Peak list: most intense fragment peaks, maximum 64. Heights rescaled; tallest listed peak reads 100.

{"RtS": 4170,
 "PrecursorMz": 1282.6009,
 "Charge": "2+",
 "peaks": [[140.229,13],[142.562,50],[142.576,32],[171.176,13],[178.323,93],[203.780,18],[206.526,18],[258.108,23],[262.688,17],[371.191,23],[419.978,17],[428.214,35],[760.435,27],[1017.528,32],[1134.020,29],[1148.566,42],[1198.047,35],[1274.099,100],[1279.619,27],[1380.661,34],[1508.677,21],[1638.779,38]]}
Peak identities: 760.435 = y(6) | 1017.528 = y(8) +QE | 1148.566 = y(9) +M | 1279.619 = y(10) +M | 1380.661 = y(11) +T | 428.214 = b(4) | 1274.099 = prec-NH3 2+ | 258.108 = internal-QE | 371.191 = internal-IQE
Top hit: GIQELEEQEQTMMQESEQLRK [0.90]
Modified residues: none | Mass error: -0.8 ppm | Share of listed intensity explained: 47% | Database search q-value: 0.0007

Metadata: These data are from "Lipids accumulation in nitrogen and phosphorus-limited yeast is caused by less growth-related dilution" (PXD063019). Species in the dataset: Yarrowia lipolytica and Rhodotorula toruloides. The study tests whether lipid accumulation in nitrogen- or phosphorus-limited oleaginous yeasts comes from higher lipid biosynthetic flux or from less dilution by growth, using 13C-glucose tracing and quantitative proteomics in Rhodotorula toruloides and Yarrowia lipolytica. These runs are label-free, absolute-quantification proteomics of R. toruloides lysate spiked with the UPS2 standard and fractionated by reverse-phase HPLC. The sample: strain: IFO0880; material: cells; method: label-free data-dependent acquisition, Orbitrap Fusion Lumos. The peptides result from digestion with trypsin. Tandem mass spectra were obtained by HCD.